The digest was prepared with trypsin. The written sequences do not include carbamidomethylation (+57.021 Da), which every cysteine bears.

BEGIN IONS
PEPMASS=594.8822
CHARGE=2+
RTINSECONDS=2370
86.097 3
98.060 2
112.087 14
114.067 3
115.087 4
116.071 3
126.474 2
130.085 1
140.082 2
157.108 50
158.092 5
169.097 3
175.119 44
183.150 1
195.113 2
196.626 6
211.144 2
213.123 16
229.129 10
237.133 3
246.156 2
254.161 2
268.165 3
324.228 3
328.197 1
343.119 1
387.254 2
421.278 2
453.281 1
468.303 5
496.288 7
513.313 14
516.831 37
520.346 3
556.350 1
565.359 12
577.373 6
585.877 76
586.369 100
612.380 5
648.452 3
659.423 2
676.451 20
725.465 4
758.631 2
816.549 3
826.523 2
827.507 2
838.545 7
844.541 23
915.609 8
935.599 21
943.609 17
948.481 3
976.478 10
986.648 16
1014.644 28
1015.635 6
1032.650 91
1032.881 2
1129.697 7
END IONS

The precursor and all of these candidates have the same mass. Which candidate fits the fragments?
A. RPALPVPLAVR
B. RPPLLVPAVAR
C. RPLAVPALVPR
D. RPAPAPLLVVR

The answer is B.

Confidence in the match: 99%
Fragment annotation: 86.097 is immonium L/I | 112.087 is immonium R-NH3 | 157.108 is y1-H2O | 158.092 is y1-NH3 | 169.097 is internal PA | 175.119 is y1 | 183.150 is internal PL-CO | 195.113 is internal PP | 211.144 is internal PL | 229.129 is y2-NH3 | 237.133 is b2-NH3 | 246.156 is y2 | 254.161 is b2 | 268.165 is internal VPA | 324.228 is internal PLL | 328.197 is y3-NH3 | 387.254 is b7++ | 421.278 is internal PPLL | 468.303 is y9++ | 496.288 is y5-NH3 | 513.313 is y5 | 516.831 is y10++ | 520.346 is internal PPLLV | 577.373 is b5 | 585.877 is prec-H2O++ | 586.369 is prec-NH3++ | 612.380 is y6 | 648.452 is a6 | 659.423 is b6-NH3 | 676.451 is b6 | 725.465 is y7 | 816.549 is a8 | 826.523 is b8-H2O | 827.507 is b8-NH3 | 838.545 is y8 | 844.541 is b8 | 915.609 is a9 | 935.599 is y9 | 943.609 is b9 | 986.648 is a10 | 1014.644 is b10 | 1015.635 is y10-NH3 | 1032.650 is y10